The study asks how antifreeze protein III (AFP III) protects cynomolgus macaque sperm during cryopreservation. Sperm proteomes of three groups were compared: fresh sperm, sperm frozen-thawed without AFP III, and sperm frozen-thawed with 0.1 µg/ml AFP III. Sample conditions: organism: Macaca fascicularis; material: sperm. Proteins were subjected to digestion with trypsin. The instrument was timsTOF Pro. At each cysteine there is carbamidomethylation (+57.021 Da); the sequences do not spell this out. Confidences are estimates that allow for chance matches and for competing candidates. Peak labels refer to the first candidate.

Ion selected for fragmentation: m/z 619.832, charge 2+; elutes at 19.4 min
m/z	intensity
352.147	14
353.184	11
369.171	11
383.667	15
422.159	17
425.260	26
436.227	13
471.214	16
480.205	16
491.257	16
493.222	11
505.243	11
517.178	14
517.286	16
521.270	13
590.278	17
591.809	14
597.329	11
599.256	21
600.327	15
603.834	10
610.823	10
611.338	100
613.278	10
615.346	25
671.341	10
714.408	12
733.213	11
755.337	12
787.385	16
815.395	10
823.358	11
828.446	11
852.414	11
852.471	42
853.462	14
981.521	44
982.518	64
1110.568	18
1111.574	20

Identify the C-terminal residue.
R, arginine.

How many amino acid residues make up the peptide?
A total of 9 residues.

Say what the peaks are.
369.171 → b3-H2O
425.260 → y3
491.257 → y7++
610.823 → precursor-H2O++
611.338 → y4
852.471 → y6
981.521 → y7
1110.568 → y8
1111.574 → y8 iso1

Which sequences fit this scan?
KEEQIWHIR
Est. probability: 0.98

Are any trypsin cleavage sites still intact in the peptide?
Yes: after K1 (1 in all).

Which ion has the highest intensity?
Identity of m/z 611.338: y4 - the last 4 residues (WHIR), charge 1+.

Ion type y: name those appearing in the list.
y3, y4, y6, y7 and y8.

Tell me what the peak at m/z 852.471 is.
The annotation at m/z 852.471 is y6, which stands for the last 6 residues (QIWHIR), charge 1+.